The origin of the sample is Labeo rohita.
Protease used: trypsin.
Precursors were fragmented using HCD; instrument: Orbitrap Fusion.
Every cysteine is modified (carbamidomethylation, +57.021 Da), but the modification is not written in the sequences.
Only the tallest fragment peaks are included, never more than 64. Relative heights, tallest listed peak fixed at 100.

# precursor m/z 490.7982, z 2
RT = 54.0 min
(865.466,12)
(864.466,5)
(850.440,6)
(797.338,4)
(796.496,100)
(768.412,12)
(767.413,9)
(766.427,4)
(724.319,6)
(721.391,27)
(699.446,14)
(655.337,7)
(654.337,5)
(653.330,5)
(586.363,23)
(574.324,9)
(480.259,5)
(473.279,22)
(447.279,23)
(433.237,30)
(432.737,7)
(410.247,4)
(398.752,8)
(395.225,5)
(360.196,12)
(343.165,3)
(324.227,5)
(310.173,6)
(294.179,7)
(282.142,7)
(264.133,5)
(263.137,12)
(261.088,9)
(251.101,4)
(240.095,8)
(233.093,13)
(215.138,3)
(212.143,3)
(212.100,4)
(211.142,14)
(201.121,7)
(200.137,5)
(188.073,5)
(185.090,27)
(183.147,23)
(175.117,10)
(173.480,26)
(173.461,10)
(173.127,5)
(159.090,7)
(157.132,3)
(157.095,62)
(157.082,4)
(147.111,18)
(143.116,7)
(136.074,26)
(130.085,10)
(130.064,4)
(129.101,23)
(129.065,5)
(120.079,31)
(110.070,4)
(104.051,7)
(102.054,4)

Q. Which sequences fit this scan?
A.
#1 SPPLLIAGGR: 99%

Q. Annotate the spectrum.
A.
157.10 a2
175.12 y1
185.09 b2
264.13 b3-H2O
282.14 b3
324.23 internal PLL
360.20 y4
395.23 b4
398.75 y8^2
447.28 y9^2
473.28 y5
586.36 y6
699.45 y7
796.50 y8

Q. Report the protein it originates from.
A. Flotillin (H4Q32_017695, A0ABQ8LY27), residues 19 to 28; it is shared, with other genes numbering 1.

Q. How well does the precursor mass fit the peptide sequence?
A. Since the calculated m/z is 490.7980, the error works out to +0.4 ppm.

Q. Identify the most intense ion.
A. m/z 796.496 is due to y8, that is, the last 8 residues (PLLIAGGR), charge 1+.

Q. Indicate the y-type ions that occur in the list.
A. y1, y4, y5, y6, y7, y8 and y9.